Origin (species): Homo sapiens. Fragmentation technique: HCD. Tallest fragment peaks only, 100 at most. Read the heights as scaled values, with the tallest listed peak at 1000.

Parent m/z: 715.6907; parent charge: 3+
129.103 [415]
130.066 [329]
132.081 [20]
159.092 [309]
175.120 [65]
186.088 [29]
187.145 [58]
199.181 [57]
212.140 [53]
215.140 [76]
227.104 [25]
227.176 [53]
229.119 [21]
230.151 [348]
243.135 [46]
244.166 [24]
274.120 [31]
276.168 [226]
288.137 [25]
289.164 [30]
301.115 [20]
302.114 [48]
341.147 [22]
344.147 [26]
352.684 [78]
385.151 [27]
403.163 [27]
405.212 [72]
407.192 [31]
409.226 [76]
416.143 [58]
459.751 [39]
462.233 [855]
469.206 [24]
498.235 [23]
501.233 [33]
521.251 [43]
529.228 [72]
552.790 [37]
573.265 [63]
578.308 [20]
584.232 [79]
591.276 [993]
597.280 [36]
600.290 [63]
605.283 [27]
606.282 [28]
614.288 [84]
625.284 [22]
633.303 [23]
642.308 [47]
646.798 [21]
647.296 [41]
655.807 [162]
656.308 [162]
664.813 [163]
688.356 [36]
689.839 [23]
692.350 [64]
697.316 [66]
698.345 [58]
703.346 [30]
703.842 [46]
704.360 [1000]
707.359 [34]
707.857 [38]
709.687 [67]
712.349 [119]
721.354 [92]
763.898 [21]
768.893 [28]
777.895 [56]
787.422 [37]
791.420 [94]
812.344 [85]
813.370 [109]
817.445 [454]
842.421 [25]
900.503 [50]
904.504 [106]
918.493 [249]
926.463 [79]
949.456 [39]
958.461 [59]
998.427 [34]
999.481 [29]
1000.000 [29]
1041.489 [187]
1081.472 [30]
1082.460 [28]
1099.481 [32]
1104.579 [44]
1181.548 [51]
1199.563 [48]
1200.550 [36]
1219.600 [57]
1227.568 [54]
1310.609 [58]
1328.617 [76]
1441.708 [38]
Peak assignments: 159.092 = imm(W); 175.120 = y1; 187.145 = internal TL-28; 199.181 = internal LL-28; 212.140 = b2-18; 215.140 = internal TL; 227.104 = internal PE; 227.176 = internal LL; 229.119 = internal DI; 230.151 = b2; 243.135 = internal LE; 274.120 = internal DW-28; 276.168 = y2; 288.137 = internal WT; 302.114 = internal DW; 341.147 = internal PEN; 344.147 = internal DID; 352.684 = y6(2+); 385.151 = internal DWT-18; 403.163 = internal DWT; 405.212 = y3; 407.192 = b7(2+); 409.226 = y7(2+); 459.751 = y8(2+); 462.233 = y4; 469.206 = internal PENQ; 521.251 = b9(2+); 552.790 = y9(2+); 573.265 = y5-18; 584.232 = internal PENQD; 591.276 = y5; 605.283 = b10-18(2+); 614.288 = b10(2+); 655.807 = b11-18(2+); 656.308 = b11-18(2+) 13C; 664.813 = b11(2+); 697.316 = internal PENQDI; 698.345 = b6; 704.360 = y6; 709.687 = precursor-18(3+); 712.349 = b12-18(2+); 721.354 = b12(2+); 768.893 = b13-18(2+); 777.895 = b13(2+); 813.370 = b7; 817.445 = y7; 842.421 = b14(2+); 918.493 = y8; 926.463 = b8; 949.456 = y16-18(2+); 958.461 = y16(2+); 1041.489 = b9; 1104.579 = y9; 1219.600 = y10; 1227.568 = b10; 1310.609 = b11-18; 1328.617 = b11; 1441.708 = b12
Match: TKPENQDIDWTLLEGETR
ID confidence: 98%
PTMs: none
Backbone bonds with an ion: 13 of 17
Organism: Homo sapiens
Neutral mass: 2144.050 Da
Residues the ladder does not order: T1-K2, P3-Q6